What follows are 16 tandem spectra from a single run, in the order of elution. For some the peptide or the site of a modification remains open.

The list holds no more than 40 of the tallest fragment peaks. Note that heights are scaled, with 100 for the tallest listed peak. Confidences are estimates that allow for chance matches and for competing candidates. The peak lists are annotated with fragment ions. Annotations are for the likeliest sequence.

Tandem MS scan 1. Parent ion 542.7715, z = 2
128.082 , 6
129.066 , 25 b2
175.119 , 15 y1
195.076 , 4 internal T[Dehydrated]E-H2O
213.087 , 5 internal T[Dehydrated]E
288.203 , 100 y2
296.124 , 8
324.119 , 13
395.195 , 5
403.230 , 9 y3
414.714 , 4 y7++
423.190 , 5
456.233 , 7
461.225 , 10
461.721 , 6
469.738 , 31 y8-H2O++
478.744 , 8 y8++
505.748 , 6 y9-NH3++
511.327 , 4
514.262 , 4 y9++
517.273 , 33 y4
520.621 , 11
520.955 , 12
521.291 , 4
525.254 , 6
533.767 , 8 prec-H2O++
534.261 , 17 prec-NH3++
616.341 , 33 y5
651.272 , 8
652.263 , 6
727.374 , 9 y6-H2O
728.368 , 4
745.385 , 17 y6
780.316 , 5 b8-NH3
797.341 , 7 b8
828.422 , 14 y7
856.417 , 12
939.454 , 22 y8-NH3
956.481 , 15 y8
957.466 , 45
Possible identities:
* GAQT[Dehydrated]EVNDLR (high)
Calculated mass: 1083.5309 Da; Mass error: -2.2 ppm; Intensity explained: 70%; Bonds covered: 9 of 9

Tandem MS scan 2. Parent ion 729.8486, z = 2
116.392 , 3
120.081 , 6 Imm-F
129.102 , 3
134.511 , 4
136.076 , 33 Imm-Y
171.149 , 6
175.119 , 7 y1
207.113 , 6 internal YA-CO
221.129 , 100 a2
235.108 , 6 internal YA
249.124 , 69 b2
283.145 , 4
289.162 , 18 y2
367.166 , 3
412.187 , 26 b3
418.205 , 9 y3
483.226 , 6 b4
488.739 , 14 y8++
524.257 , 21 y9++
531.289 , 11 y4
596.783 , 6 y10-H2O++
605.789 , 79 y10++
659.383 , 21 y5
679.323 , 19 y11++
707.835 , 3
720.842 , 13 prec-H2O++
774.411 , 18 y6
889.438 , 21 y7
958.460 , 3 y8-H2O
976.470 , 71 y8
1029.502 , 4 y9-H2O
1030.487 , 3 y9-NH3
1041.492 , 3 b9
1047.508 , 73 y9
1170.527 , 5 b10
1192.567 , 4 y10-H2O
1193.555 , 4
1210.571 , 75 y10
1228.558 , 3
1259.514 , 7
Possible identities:
* TFYASDDKLENR (very high)
Calculated mass: 1457.6787 Da; Mass error: +2.7 ppm; Intensity explained: 95%; Bonds covered: 11 of 11; Cleavage: one end was not made by the enzyme

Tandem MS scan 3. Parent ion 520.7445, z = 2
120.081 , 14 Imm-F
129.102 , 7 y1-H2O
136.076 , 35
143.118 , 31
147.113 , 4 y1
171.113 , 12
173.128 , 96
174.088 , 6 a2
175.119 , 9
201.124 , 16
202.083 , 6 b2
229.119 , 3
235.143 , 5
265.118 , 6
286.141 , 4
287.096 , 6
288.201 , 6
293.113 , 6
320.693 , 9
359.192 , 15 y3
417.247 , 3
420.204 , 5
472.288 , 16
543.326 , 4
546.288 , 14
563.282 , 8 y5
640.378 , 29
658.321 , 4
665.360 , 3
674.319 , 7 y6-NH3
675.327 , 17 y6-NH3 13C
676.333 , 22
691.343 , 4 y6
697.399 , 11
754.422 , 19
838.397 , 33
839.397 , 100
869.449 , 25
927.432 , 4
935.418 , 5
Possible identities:
* NSFQGFPDK as its M+1 isotope (high)
Calculated mass: 1038.4771 Da; Intensity explained: 14%; Bonds covered: 5 of 8

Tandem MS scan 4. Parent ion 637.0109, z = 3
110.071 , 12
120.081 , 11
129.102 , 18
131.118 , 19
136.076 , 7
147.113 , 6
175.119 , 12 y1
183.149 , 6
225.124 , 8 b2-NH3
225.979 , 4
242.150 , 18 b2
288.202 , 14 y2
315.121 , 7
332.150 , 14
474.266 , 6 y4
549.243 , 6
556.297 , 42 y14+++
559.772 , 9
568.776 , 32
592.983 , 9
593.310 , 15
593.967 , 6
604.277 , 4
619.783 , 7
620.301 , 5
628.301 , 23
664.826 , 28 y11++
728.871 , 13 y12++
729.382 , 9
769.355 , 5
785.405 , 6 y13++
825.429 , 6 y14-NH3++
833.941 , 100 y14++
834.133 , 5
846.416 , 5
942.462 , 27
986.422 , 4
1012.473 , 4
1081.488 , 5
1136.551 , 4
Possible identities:
* LQPLKPLREEDDGEIR as its M+1 isotope (high)
Calculated mass: 1907.0112 Da; Intensity explained: 46%; Bonds covered: 7 of 15

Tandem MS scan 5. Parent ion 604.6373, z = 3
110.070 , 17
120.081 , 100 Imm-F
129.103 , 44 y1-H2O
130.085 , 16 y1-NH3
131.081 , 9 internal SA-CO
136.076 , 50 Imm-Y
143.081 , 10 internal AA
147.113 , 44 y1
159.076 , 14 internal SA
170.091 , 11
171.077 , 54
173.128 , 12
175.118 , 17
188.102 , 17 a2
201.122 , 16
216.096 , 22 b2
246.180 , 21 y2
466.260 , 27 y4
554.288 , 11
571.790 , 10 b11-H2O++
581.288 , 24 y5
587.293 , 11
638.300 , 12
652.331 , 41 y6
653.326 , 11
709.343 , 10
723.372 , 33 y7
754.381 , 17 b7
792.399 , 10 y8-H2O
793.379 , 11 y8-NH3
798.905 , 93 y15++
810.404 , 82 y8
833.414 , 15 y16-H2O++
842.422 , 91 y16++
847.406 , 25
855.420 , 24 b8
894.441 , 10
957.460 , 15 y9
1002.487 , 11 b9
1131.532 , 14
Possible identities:
* [Carbamidomethyl]-ASGLRPDTFSAADGYVK (moderate)

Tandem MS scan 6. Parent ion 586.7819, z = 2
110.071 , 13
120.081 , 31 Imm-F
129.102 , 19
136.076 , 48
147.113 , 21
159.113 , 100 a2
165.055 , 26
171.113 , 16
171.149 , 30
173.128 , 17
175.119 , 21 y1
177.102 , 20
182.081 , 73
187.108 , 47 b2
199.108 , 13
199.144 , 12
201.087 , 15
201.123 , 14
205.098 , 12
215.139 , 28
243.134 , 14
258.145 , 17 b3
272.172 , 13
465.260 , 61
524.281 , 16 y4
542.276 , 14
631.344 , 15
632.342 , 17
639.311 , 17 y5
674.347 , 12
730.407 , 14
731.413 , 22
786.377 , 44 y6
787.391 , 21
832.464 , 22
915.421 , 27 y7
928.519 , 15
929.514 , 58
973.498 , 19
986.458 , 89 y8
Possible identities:
* SVAEFDTFTR (very high)
Calculated mass: 1171.5510 Da; Mass error: -1.5 ppm; Intensity explained: 37%; Bonds covered: 6 of 9; Cleavage: one end was not made by the enzyme

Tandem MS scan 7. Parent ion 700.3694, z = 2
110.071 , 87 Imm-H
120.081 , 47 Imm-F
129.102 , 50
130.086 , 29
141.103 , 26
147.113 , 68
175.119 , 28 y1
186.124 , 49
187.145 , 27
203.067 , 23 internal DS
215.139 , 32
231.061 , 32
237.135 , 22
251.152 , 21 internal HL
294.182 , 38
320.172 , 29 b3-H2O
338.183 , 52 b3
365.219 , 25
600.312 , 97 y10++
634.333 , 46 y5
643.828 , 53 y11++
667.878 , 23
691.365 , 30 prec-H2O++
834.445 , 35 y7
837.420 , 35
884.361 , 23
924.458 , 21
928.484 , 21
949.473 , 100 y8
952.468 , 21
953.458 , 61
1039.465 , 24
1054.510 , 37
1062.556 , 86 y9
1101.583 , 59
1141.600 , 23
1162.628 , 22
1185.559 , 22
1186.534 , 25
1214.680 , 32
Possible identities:
* ISHLDSLPNFTR (very high)
Calculated mass: 1398.7256 Da; Mass error: -0.9 ppm; Intensity explained: 46%; Bonds covered: 7 of 11; Cleavage: one end was not made by the enzyme

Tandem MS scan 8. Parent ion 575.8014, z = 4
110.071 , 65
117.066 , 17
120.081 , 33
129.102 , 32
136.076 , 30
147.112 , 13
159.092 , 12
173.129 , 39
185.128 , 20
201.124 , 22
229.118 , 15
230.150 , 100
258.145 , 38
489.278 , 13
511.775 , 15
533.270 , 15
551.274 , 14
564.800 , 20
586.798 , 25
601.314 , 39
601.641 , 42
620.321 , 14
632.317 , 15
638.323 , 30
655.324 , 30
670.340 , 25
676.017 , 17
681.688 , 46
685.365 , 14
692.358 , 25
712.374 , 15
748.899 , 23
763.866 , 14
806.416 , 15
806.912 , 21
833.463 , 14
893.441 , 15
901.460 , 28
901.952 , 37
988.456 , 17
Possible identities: none found

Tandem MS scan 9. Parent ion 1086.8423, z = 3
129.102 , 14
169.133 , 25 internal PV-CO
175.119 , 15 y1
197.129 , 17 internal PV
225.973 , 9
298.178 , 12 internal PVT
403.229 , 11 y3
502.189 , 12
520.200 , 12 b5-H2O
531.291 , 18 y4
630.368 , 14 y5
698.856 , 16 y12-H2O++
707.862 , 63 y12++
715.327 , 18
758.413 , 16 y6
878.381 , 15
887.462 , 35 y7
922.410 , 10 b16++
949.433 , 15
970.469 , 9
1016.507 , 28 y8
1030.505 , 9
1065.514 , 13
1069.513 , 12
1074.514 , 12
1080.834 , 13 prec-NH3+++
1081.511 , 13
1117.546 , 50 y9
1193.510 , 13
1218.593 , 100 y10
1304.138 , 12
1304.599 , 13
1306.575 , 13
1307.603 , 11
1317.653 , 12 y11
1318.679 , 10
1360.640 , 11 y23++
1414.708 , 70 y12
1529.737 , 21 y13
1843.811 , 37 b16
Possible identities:
* ESSSFLEDAYKNDELDPVTTEEQVQEVR as its M+1 isotope (low)
* ESSSFLEDAYKN[Deamidated]DELDPVTTEEQVQEVR (very low)

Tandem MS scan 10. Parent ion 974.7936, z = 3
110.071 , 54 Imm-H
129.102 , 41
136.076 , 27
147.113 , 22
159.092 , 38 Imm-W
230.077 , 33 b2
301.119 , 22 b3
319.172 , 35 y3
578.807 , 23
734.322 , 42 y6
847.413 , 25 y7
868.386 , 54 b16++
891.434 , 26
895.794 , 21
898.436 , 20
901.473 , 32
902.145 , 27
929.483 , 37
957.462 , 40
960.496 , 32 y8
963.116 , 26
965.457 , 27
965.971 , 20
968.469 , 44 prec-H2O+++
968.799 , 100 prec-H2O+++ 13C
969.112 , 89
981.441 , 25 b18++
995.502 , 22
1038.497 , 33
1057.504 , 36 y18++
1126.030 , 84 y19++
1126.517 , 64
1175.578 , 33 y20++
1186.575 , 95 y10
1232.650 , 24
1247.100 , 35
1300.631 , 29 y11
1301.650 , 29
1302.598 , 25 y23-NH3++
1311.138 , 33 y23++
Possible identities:
* DNAEAAVHIFEGTHENPELIWNDGSR as its M+1 isotope (high)
Calculated mass: 2920.3376 Da; Intensity explained: 55%; Bonds covered: 11 of 25

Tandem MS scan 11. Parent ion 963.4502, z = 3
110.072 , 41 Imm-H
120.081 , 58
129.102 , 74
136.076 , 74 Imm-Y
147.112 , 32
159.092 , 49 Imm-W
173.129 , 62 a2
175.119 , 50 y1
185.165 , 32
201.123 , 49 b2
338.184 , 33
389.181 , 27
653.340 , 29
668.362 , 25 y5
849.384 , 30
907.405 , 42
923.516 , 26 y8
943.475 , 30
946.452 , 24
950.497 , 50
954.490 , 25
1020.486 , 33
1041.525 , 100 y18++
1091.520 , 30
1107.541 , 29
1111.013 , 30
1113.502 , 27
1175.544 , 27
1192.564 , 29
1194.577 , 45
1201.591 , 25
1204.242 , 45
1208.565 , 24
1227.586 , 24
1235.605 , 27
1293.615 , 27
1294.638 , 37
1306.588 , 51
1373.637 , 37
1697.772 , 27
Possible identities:
* LSTGDSDMPGNYGLWDQQAAIAWVHR (low)

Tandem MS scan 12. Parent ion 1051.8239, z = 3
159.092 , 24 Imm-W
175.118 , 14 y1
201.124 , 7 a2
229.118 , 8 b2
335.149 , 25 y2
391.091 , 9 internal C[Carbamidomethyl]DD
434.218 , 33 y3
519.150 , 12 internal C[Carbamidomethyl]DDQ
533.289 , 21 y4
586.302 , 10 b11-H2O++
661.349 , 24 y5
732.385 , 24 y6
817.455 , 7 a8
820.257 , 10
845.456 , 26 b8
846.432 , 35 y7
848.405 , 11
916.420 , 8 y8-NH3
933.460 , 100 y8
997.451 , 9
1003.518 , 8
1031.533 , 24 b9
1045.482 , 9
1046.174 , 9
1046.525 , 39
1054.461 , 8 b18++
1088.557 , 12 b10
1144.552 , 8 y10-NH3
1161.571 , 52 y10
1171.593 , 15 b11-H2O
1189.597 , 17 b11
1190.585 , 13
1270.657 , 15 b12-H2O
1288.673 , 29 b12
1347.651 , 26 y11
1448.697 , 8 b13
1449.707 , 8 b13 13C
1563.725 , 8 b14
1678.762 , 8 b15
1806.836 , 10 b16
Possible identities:
* VELLHN[Ammonia-loss]GVWGTVC[Carbamidomethyl]DDQWDISNAQVVC[Carbamidomethyl]R (moderate)

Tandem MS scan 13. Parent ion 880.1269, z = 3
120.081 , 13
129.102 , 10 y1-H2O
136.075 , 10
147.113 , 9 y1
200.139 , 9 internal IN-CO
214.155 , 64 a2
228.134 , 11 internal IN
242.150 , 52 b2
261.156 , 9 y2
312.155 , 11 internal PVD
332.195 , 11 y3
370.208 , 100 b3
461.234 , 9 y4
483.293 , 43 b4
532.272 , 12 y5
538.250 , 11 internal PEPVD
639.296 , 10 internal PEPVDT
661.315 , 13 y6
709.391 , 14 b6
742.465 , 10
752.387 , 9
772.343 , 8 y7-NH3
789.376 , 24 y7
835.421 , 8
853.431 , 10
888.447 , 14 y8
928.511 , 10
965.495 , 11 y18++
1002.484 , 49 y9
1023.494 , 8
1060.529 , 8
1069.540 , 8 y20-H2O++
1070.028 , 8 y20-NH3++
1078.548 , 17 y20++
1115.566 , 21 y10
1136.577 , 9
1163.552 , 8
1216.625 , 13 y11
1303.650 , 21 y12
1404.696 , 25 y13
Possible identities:
* [Carbamidomethyl]-ALQIPEPVDTLTSTINVQEAEANK (moderate)

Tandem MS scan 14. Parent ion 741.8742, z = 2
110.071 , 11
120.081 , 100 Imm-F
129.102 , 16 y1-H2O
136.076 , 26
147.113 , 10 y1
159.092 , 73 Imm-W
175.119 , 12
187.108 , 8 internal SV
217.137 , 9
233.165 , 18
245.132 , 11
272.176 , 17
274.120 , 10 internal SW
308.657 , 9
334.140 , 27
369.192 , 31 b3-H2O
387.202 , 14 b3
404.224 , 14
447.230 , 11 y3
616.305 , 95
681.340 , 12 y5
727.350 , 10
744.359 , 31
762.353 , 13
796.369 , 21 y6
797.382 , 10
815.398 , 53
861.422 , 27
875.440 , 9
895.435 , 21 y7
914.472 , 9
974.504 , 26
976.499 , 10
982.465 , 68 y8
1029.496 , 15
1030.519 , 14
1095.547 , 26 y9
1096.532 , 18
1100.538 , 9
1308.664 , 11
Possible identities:
* LSWLSVDFSNWK as its M+1 isotope (very high)
Calculated mass: 1480.7351 Da; Intensity explained: 45%; Bonds covered: 7 of 11

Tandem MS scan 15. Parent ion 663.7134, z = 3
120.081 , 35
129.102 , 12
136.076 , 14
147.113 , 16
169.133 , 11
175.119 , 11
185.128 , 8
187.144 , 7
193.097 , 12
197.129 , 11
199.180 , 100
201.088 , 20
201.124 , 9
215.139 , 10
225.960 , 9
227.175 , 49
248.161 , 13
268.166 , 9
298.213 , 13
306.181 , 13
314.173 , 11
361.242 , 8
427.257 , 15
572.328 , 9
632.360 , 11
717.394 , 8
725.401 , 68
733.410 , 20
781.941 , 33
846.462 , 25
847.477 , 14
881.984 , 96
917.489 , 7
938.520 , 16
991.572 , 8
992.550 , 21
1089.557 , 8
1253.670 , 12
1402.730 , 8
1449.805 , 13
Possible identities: unidentified

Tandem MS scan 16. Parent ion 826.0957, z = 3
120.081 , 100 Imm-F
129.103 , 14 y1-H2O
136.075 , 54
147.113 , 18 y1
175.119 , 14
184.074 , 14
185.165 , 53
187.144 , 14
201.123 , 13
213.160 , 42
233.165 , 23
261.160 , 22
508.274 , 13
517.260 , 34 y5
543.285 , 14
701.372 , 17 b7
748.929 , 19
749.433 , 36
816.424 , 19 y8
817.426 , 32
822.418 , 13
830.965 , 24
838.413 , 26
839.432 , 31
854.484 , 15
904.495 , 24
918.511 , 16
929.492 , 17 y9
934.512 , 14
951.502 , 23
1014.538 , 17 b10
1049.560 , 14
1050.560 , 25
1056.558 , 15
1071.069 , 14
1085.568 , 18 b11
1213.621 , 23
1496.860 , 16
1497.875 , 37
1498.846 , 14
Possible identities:
* PFASLNALEAAVSEFIDALPESGK (high)
Calculated mass: 2475.2533 Da; Mass error: +4.8 ppm; Intensity explained: 26%; Bonds covered: 7 of 23

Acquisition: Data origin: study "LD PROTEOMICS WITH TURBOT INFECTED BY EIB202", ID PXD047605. The sample is from Scophthalmus maximus. Liver homogenised in sucrose buffer, lipid droplets purified by ultracentrifugation and washing, proteins extracted; 4D label-free LC-MS/MS on Q Exactive HF. The sample: material: liver lipid droplets; time: 48 hours post-injection; treatment: PBS injection (control). Protease used: trypsin. Peptides were fragmented with HCD and the spectra were recorded on Q Exactive HF.